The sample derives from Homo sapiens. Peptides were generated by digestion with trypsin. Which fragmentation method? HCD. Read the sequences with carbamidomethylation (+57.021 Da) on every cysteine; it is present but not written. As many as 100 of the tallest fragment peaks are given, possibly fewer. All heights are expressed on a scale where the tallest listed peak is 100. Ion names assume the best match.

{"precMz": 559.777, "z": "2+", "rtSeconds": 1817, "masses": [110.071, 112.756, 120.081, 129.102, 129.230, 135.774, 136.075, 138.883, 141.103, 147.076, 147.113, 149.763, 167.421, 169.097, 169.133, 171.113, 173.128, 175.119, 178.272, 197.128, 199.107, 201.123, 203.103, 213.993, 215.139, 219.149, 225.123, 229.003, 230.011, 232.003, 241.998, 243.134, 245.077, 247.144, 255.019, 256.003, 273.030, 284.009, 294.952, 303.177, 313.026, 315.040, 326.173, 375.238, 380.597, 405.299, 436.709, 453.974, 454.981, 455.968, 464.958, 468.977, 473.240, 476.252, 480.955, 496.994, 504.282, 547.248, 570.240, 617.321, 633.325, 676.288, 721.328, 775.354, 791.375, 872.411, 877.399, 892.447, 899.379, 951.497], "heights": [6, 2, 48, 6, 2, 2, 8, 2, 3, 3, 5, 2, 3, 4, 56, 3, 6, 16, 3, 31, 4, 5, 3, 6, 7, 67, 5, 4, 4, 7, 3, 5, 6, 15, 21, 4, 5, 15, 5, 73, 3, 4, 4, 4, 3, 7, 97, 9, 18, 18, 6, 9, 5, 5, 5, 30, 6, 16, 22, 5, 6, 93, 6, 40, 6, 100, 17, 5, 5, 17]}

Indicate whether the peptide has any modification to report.
The answer is no.

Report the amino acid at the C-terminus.
The residue is arginine (R).

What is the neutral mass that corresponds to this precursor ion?
1117.539 Da; that is (m/z − 1.00728) times 2.

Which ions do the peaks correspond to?
872.411 y7; 436.709 y7++; 676.288 y5; 303.177 y2; 219.149 a2; 169.133 VP-CO internal; 120.081 immonium F; 775.354 y6; 197.128 VP internal; 570.240 PVEED internal; 547.248 y4; 175.119 y1; 247.144 b2; 245.077 ED internal; 326.173 PVE internal

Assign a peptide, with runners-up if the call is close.
FVPVEEDQR
Confidence: almost certain

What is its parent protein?
Protein ABHD8 (ABHD8, Q96I13), residues 372 to 380.

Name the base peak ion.
The ion observed at m/z 872.411 is y7. It represents the last 7 residues (PVEEDQR), charge 1+.

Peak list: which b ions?
b2.

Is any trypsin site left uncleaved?
No.